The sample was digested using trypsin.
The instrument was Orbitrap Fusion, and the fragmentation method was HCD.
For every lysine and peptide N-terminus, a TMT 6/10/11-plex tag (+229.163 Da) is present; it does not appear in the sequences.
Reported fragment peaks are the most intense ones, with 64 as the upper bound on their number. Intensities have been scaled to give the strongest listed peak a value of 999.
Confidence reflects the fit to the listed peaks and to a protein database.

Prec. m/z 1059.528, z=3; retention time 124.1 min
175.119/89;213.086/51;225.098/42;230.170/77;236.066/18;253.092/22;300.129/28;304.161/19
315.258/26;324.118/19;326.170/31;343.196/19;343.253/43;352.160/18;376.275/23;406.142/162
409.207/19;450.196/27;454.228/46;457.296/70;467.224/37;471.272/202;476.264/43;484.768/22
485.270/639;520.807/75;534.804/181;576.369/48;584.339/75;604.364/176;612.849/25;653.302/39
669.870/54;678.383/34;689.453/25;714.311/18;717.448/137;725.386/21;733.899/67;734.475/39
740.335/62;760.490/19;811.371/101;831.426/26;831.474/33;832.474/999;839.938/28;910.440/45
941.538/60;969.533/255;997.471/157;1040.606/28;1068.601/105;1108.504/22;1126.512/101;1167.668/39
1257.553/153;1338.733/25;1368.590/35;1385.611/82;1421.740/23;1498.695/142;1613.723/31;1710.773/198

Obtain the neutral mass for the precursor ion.
Neutral mass: 3175.562 Da; formula: (m/z − 1.00728) × 3.

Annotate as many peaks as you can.
| m/z | ion |
|---|---|
| 175.119 | y1 |
| 304.161 | y2 |
| 467.224 | y3 |
| 653.302 | y4 |
| 740.335 | y5 |
| 811.371 | y6 |
| 910.440 | y7 |
| 997.471 | y8 |
| 1126.512 | y9 |
| 1257.553 | y10 |
| 1385.611 | y11 |
| 1498.695 | y12 |
| 1613.723 | y13 |
| 1710.773 | y14 |
| 343.253 | b1 |
| 457.296 | b2 |
| 604.364 | b3 |
| 717.448 | b4 |
| 832.474 | b5 |
| 969.533 | b6 |
| 485.270 | b6²⁺ |
| 1068.601 | b7 |
| 534.804 | b7²⁺ |
| 1167.668 | b8 |
| 584.339 | b8²⁺ |
| 612.849 | b9²⁺ |
| 1338.733 | b10 |
| 669.870 | b10²⁺ |
| 733.899 | b11²⁺ |
| 839.938 | b13²⁺ |
| 450.196 | y3-NH3 |
| 1108.504 | y9-H2O |
| 1368.590 | y11-NH3 |
| 476.264 | b6-H2O²⁺ |
| 725.386 | b11-NH3²⁺ |
| 831.426 | b13-NH3²⁺ |
| 315.258 | a1 |
| 576.369 | a3 |
| 689.453 | a4 |
| 941.538 | a6 |
| 1040.606 | a7 |
| 213.086 | int PD |
| 225.098 | int DH-CO |
| 253.092 | int DH |
| 300.129 | int GNQ |
| 326.170 | int PDL |
| 352.160 | int DHV |
| 454.228 | int QPDL |
| 714.311 | int PDLQME |
| 230.170 | cleaved tag |

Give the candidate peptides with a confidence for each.
LNFIDHVVGNQPDLQMESVASWYER [99%]

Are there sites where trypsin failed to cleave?
The peptide contains none.

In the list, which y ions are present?
y1, y2, y3, y4, y5, y6, y7, y8, y9, y10, y11, y12, y13 and y14.

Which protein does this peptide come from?
4-hydroxyphenylpyruvate dioxygenase (Hpd, Q9VPF3), residues 177 to 201.

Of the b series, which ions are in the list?
b1, b2, b3, b4, b5, b6, b7, b8, b9, b10, b11 and b13.